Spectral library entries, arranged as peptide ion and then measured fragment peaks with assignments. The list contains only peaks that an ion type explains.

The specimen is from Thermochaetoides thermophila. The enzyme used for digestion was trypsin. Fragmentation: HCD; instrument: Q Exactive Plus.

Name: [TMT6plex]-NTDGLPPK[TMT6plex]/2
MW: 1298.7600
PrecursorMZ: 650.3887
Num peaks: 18
230.1696 31 cleaved tag
344.2120 11 b1
376.2746 29 y1
445.2596 5 b2
473.3268 17 y2
552.3707 3 y3-H2O
560.2861 43 b3
570.3798 100 y3
617.3082 26 b4
641.3838 11 precursor-H2O++
641.8812 13 precursor-H2O++ 13C
683.4658 3 y4
702.3967 30 a5
730.3919 68 b5
740.4848 22 y5
827.4461 5 b6
855.5126 5 y6
956.5621 7 y7
Est. probability: 99%